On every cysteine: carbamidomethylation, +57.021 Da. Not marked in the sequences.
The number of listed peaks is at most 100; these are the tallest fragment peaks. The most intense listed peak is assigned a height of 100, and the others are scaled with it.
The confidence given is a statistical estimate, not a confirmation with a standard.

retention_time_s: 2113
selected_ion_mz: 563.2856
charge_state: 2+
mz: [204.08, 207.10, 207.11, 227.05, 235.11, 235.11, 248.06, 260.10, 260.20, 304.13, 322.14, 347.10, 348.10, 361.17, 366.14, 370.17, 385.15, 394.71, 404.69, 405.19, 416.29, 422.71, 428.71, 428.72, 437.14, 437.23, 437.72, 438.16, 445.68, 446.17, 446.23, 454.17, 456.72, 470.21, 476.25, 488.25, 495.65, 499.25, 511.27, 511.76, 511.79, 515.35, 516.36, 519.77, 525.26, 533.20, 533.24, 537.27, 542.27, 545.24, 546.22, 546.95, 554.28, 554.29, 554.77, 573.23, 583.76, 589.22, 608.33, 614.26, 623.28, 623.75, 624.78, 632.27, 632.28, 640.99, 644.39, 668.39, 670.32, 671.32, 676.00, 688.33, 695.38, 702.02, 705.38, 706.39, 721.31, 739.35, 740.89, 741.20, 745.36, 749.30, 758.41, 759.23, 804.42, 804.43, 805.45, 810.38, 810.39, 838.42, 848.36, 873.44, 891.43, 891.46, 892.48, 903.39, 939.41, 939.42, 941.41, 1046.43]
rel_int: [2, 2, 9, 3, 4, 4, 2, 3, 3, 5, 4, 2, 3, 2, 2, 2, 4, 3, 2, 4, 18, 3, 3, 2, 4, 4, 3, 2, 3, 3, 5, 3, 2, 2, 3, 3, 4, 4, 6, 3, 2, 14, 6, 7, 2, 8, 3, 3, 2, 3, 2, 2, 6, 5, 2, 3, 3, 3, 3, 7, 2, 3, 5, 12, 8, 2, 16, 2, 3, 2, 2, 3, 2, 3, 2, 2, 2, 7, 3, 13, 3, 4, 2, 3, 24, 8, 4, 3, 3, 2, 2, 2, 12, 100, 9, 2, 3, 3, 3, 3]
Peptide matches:
1) SFSCEVGVIK (99%)
Elemental formula: C49H80N12O16S
Precursor mass error: +2.7 ppm
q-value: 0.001
Source protein: Ribonuclease PH (NEF87_002550, A0ABY6HS78)
Residues: 33-42
Protein's organism: Candidatus Lokiarchaeum
Neutral mass: 1124.557 Da
Identified fragments: 260.20 = y2, 416.29 = y4, 515.35 = y5, 644.39 = y6, 804.43 = y7, 891.46 = y8, 446.23 = y8^2+, 519.77 = y9^2+, 235.11 = b2, 322.14 = b3, 873.44 = y8-18, 437.23 = y8-18^2+, 437.72 = y8-17^2+, 304.13 = b3-18, 749.30 = b7-18, 848.36 = b8-18, 207.11 = a2, 554.28 = precursor-18^2+, 554.77 = precursor-17^2+, 446.17 = internal-CEVG

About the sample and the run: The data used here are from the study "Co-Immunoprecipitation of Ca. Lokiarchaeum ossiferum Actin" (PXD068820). Sample organism: Candidatus Lokiarchaeum ossiferum. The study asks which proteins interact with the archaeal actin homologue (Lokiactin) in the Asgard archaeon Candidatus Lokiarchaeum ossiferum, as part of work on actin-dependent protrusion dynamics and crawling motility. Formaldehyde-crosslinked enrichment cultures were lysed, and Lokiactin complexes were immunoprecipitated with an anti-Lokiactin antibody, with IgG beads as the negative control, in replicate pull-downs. The sample: material: formaldehyde-crosslinked cell lysate; treatment: IgG beads (control); extract: immunoprecipitation, on-bead digest. The peptides result from digestion with trypsin. The instrument used was timsTOF HT.